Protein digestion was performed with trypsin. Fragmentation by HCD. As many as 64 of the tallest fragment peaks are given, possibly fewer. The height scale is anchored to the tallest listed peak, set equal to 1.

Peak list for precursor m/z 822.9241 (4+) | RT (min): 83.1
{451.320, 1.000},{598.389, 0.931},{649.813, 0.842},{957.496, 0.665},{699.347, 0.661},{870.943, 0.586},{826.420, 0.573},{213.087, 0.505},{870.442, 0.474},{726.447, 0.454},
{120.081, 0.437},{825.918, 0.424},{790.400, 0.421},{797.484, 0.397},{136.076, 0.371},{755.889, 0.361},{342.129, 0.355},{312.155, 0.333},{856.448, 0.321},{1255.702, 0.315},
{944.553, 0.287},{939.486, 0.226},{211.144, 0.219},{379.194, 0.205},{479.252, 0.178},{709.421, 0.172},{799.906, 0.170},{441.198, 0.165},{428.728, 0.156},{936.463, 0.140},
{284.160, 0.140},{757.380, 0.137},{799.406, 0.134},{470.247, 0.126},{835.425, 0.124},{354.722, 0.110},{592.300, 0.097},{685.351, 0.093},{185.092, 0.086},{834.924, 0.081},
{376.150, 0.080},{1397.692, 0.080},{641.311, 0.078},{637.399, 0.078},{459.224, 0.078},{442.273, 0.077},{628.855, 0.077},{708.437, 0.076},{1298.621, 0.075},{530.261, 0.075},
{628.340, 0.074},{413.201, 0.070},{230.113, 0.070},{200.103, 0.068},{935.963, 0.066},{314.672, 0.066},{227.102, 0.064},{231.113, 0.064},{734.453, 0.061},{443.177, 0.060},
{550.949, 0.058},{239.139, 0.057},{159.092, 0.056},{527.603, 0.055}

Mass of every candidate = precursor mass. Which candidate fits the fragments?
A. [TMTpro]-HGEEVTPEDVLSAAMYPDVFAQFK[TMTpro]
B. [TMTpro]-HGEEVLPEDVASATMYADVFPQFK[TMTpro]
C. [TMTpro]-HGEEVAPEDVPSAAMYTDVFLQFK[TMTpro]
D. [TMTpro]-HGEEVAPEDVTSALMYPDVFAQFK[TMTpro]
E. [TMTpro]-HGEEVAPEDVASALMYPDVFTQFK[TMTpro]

A
Matched b and y ions stand at 25 for A, 14 for B, 10 for C, 15 for D and 11 for E.

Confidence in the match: 99%
Marked peaks:
- 120.081: imm. F
- 136.076: imm. Y
- 185.092: internal PD-CO
- 200.103: internal AQ
- 213.087: internal PD
- 227.102: internal PE
- 230.113: internal SAA
- 312.155: internal PDV
- 314.672: b3++
- 342.129: internal PED
- 376.150: internal YPD
- 379.194: b4++
- 428.728: b5++
- 441.198: internal PEDV
- 442.273: b1
- 443.177: internal TPED
- 451.320: y1
- 459.224: internal PDVF
- 470.247: b6-H2O++
- 479.252: b6++
- 530.261: internal PDVFA
- 592.300: b8++
- 598.389: y2
- 628.340: b3
- 641.311: internal PEDVLS
- 649.813: b9++
- 699.347: b10++
- 708.437: y3-H2O
- 709.421: y3-NH3
- 726.447: y3
- 755.889: b11++
- 757.380: b4
- 790.400: b12-H2O++
- 797.484: y4
- 799.406: b12++
- 799.906: b12++ iso1
- 825.918: b13-H2O++
- 826.420: b13-H2O++ iso1
- 834.924: b13++
- 835.425: b13++ iso1
- 856.448: b5
- 870.442: b14++
- 870.943: b14++ iso1
- 935.963: b15++
- 936.463: b15++ iso1
- 939.486: b6-H2O
- 944.553: y5
- 957.496: b6
- 1255.702: y8
- 1298.621: b9
- 1397.692: b10